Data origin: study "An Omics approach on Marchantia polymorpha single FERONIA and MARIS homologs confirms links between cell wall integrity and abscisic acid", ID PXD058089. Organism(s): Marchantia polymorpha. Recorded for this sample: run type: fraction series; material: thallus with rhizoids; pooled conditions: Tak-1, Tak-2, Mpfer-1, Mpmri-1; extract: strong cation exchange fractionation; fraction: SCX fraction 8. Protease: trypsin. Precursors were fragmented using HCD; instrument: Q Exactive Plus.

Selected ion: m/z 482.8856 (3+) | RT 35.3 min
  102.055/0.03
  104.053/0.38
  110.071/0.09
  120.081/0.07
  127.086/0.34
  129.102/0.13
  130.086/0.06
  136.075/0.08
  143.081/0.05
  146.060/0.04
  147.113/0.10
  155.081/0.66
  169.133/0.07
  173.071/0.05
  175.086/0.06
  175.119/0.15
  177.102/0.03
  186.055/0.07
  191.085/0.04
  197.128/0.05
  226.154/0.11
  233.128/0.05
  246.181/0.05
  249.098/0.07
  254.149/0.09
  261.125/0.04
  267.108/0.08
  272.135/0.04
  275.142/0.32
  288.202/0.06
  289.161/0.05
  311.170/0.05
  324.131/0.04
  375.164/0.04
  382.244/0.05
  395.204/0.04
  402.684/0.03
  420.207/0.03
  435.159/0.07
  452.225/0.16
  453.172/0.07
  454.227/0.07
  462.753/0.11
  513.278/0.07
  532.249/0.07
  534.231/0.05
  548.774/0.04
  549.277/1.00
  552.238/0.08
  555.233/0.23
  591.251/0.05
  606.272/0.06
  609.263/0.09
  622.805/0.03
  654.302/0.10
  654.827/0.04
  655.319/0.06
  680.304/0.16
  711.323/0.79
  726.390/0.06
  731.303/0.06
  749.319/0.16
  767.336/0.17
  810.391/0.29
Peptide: EHGEVGASMPYNR
Estimated confidence: near certain
Alternatives: none found
Formula: C60H91N19O21S
Calculated monoisotopic mass: 1445.6358 Da
Precursor error: -0.5 ppm
Bond coverage: 11 of 12
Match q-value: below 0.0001
Precursor neutral mass: 1445.635 Da
Order not shown by the fragments: E1-H2
Annotation: 175.12 [y_1], 289.16 [y_2], 452.23 [y_3], 549.28 [y_4], 275.14 [y_4++], 267.11 [b_2], 324.13 [b_3], 453.17 [b_4], 552.24 [b_5], 609.26 [b_6], 680.30 [b_7], 767.34 [b_8], 272.14 [y_2-NH3], 532.25 [y_4-NH3], 249.10 [b_2-H2O], 435.16 [b_4-H2O], 534.23 [b_5-H2O], 591.25 [b_6-H2O], 749.32 [b_8-H2O], 375.16 [b_8-H2O++], 102.06 [a_1], 233.13 [int(PY-CO)], 261.13 [int(PY)], 104.05 [M immonium], 110.07 [H immonium], 136.08 [Y immonium]